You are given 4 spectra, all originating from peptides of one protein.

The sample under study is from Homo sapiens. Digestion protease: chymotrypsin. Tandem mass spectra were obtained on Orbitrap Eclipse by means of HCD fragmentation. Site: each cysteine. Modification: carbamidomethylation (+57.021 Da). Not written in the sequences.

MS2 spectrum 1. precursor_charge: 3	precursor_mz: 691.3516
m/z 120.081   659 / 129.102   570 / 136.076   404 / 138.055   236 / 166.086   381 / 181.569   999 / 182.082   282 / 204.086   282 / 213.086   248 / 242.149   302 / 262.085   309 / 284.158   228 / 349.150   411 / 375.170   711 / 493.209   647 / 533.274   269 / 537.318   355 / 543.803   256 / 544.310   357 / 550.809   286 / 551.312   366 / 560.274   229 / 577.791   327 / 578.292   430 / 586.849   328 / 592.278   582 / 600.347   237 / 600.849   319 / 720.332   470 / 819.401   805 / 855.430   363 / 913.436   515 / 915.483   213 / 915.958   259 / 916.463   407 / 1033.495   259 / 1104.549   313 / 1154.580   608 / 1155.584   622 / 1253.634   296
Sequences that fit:
  LQDVRQDLADVVQVCEGK | 0.99
Fragment assignments:
129.10,y1-H2O+
242.15,b2+
493.21,y4+
577.79,b10++
578.29,b10++ isotope
592.28,y5+
720.33,y6+
819.40,y7+
855.43,b7+
915.96,y16++
916.46,y16++ isotope
1033.50,y9+
1104.55,y10+
1154.58,b10+
1155.58,b10+ isotope
1253.63,b11+

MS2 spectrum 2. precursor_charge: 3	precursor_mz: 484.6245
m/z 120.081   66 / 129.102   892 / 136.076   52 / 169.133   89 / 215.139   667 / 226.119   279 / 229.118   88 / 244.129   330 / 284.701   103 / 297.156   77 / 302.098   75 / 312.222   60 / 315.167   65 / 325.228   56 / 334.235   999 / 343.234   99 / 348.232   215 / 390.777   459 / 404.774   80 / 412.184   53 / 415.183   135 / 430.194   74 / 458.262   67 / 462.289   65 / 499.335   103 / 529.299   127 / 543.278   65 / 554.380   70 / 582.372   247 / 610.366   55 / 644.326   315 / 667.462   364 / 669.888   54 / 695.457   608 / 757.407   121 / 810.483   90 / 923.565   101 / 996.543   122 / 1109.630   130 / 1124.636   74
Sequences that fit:
  IKRTPVIDADKPV | 0.99
Fragment assignments:
215.14,y2+
302.10,int DAD
315.17,int ADK
343.23,y3+
348.23,b6++
404.77,b7++
415.18,int IDAD
430.19,int DADK
458.26,y4+
462.29,b8++
499.34,b4+
529.30,y5+
610.37,b11-H2O++
644.33,y6+
667.46,a6+
669.89,y12++
695.46,b6+
757.41,y7+
923.57,b8+
1109.63,b10+

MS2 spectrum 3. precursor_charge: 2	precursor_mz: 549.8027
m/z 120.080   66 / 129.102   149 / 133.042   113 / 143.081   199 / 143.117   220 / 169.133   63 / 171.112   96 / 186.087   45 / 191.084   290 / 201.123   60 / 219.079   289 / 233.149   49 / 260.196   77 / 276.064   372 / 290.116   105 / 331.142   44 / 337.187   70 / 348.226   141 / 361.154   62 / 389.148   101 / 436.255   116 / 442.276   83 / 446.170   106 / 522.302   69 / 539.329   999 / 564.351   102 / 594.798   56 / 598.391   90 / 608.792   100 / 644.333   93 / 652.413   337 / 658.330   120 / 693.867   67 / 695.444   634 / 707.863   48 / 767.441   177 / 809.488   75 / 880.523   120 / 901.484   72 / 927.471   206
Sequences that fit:
  SMANPPAAVKL | 0.99
Fragment assignments:
191.08,a2+
219.08,b2+
260.20,y2+
290.12,b3+
337.19,int PPAA
348.23,y7++
436.26,int PPAAV
564.35,int PPAAVK
598.39,y6+
695.44,y7+
809.49,y8+
880.52,y9+

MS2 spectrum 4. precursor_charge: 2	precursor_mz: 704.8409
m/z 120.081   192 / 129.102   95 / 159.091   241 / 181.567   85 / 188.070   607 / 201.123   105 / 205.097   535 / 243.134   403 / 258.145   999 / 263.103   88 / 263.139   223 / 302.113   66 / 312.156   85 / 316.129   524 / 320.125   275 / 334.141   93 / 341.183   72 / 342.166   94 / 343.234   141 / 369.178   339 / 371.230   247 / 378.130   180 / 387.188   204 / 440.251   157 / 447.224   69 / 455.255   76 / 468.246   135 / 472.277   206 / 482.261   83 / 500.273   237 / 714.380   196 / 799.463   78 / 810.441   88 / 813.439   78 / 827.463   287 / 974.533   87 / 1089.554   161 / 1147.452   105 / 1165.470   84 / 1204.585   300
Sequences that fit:
  KLNTQEIFDDW | 0.99
Fragment assignments:
120.08,imm. F
159.09,imm. W
205.10,y1+
302.11,y2-H2O+
320.13,y2+
378.13,int FDD
440.25,b4-NH3+
714.38,b6+
799.46,a7+
810.44,b7-NH3+
827.46,b7+
974.53,b8+
1089.55,b9+
1204.59,b10+

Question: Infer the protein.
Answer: Cytoplasmic dynein 1 heavy chain 1 (DYNC1H1, Q14204).